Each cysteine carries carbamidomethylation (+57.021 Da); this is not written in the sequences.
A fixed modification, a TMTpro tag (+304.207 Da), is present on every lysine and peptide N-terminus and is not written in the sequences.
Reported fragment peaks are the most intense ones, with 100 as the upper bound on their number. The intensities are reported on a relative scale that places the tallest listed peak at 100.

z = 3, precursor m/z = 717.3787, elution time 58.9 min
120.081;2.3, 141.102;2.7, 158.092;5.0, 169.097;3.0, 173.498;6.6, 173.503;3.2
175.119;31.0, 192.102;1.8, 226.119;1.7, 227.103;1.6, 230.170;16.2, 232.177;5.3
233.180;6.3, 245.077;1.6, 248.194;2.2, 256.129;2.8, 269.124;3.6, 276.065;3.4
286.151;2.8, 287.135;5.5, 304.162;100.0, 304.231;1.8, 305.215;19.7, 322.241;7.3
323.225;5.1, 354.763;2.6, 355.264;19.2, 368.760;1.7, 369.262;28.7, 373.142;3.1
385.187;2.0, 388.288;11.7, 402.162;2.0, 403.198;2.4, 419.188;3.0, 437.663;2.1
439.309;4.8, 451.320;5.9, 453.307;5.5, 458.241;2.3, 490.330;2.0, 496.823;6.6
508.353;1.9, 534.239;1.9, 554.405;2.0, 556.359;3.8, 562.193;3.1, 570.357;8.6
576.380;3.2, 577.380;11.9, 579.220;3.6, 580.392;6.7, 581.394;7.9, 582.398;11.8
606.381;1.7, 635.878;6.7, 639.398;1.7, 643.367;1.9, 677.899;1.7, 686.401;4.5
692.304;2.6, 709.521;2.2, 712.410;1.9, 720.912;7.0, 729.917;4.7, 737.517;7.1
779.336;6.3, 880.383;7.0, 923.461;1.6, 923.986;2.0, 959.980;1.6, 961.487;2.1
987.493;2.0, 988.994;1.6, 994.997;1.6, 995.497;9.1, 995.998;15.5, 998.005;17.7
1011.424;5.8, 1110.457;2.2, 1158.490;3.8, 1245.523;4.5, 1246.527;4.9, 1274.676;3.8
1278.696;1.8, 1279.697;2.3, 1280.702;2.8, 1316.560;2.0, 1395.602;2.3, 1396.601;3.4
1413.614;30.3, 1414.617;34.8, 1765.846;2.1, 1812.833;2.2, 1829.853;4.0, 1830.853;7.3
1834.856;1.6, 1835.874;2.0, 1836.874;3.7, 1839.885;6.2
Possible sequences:
* KPASFMTSICDER, probability 0.99
Modifications: only the fixed ones | Precursor mass error: -0.7 ppm | Matched intensity: 59% | Bonds covered: 12 of 12 | Source protein: ATP-citrate synthase (Acly, P16638) | Taxon: Rattus norvegicus | Order not shown by the fragments: none
Fragment ions: 304.162 -> y2+; 1414.617 -> y12+ isotope; 175.119 -> y1+; 1413.614 -> y12+; 369.262 -> b1++; 305.215 -> intact tag; 570.357 -> b5++; 737.517 -> b1+; 720.912 -> b8-H2O++; 880.383 -> y7+; 635.878 -> b6++; 496.823 -> b4++; 779.336 -> y6+; 1011.424 -> y8+; 287.135 -> y2-NH3+; 453.307 -> b3++; 158.092 -> y1-NH3+; 1246.527 -> y10+ isotope; 729.917 -> b8++; 1245.523 -> y10+; 686.401 -> b7++; 1158.490 -> y9+; 579.220 -> y4+; 1396.601 -> y12-H2O+ isotope; 276.065 -> internal CD; 562.193 -> y4-NH3+; 419.188 -> y3+; 169.097 -> internal PA; 286.151 -> y2-H2O+; 256.129 -> internal PAS; 141.102 -> internal PA-CO; 692.304 -> y5+; 403.198 -> internal PASF; 1395.602 -> y12-H2O+; 120.081 -> F immonium; 709.521 -> a1+; 923.986 -> b11++; 402.162 -> y3-NH3+; 1316.560 -> y11+; 534.239 -> internal PASFM; 245.077 -> internal DE

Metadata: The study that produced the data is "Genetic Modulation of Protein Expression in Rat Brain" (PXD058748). Species sampled: Rattus norvegicus. Sample conditions: material: whole brain. Digest: trypsin. Acquired on Orbitrap Fusion with HCD.